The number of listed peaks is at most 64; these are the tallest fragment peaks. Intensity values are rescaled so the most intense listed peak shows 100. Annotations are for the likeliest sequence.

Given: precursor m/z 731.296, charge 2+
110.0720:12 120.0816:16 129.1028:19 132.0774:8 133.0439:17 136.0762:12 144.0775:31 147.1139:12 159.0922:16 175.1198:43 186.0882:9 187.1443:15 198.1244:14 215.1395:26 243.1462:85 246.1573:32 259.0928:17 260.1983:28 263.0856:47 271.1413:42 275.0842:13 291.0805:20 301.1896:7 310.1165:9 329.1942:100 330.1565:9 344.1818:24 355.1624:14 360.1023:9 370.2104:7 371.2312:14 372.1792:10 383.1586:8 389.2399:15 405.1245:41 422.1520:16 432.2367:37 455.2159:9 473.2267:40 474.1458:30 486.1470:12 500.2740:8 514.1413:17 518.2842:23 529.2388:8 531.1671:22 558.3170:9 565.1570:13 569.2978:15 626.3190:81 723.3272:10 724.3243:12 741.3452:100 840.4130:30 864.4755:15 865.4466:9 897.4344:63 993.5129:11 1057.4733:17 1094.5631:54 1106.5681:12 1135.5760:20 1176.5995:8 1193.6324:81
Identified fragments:
- y1, 175.12
- y2, 246.16
- y3, 432.24
- y4, 569.30
- y5, 626.32
- y6, 741.35
- y7, 840.41
- y8, 897.43
- y9, 1057.47
- y9(2+), 529.24
- b2, 291.08
- b3, 405.12
- b4, 565.16
- y6-17, 724.32
- a2, 263.09
- int. DGH, 310.12
- int. FNC(+57.02), 422.15
- immonium H, 110.07
- immonium F, 120.08
- immonium C(cam), 133.04
- immonium W, 159.09
Assignment: C(+39.99)FNC(+57.02)GVDGHWAR [likely]
Measured neutral mass: 1460.577 Da

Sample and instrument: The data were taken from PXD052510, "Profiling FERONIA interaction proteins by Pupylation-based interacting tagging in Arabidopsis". Species of origin: Arabidopsis thaliana. Cleavage enzyme: trypsin. MS instrument: Orbitrap Fusion Lumos | fragmentation: HCD.